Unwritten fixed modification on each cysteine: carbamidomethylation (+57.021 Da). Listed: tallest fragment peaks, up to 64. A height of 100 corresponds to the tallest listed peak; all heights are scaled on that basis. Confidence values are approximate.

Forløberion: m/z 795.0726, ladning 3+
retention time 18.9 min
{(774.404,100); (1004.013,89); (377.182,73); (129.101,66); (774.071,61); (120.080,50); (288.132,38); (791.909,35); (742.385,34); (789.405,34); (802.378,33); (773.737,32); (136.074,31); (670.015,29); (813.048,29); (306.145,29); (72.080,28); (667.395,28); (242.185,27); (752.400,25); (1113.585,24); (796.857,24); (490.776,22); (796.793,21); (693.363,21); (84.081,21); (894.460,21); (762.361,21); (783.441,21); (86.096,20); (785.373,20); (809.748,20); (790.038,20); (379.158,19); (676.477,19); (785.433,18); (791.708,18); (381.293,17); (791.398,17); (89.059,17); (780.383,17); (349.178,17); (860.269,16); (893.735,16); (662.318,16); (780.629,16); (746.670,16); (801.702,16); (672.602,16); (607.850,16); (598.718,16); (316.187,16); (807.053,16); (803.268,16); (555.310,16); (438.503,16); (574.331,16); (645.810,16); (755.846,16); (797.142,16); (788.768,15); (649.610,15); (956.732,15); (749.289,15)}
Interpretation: ASFAPMEDKLNQAHVEVQQLK
How sure: 60%
Other candidates: another sequence or form (40%)
Peak labels: Imm-V 72.080, Imm-K-NH3 84.081, Imm-L/I 86.096, Imm-F 120.080, y1-H2O+ 129.101, y2-H2O+ 242.185, b3-H2O+ 288.132, b3+ 306.145, b4+ 377.182, y8++ 490.776, y18+++ 693.363, y19+++ 742.385, b14-NH3++ 762.361, p-NH3+++ 789.405, y17++ 1004.013

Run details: organism=Equus caballus. Sample conditions: material: spermatozoa; method: UHPLC-Q-TOF MS/MS, positive mode. Peptides were produced with trypsin as the protease. Fragmentation method: CID.